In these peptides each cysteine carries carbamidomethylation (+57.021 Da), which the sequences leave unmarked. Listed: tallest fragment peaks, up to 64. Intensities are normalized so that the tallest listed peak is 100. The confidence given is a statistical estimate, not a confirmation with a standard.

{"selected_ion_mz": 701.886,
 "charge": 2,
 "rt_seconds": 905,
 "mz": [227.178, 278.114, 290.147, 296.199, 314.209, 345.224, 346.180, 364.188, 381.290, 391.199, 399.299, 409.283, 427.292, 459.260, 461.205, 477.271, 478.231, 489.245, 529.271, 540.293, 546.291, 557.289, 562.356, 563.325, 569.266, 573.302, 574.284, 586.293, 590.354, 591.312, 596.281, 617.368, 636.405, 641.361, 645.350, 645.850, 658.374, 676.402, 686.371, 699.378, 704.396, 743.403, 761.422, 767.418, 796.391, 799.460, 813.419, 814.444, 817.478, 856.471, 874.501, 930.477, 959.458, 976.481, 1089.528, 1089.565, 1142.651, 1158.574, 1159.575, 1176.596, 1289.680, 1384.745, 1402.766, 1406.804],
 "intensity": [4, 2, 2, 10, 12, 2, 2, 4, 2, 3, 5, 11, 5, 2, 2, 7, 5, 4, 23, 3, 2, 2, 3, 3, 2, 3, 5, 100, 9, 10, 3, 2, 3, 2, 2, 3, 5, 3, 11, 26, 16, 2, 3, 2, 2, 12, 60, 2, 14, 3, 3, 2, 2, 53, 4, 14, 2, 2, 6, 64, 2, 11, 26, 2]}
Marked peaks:
internal YN 278.114
y2 290.147
b3-H2O 296.199
b3 314.209
internal SLY 364.188
internal LYN 391.199
b4-H2O 409.283
b4 427.292
internal ISLY 477.271
internal SLYN 478.231
y5 529.271
a5 562.356
y6-NH3 569.266
y6 586.293
b5 590.354
y12++ 645.350
y12++ iso1 645.850
a6 676.402
y7 699.378
b6 704.396
y8-NH3 796.391
y8 813.419
b7 817.478
b8 874.501
y9-NH3 959.458
y9 976.481
y10 1089.565
y11-NH3 1159.575
y11 1176.596
y12 1289.680
prec 1402.766
Candidate peptides: {"IISLYNIGPAAS(fo)R": "85%", "none of these": "15%"}
Matched intensity: 80%
Bonds covered: 9 of 12
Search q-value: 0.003
Neutral mass: 1401.757 Da
Stretches of unproven order: P9-A11, S12-R13

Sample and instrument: Enzyme: trypsin. Measured on timsTOF Pro (CID).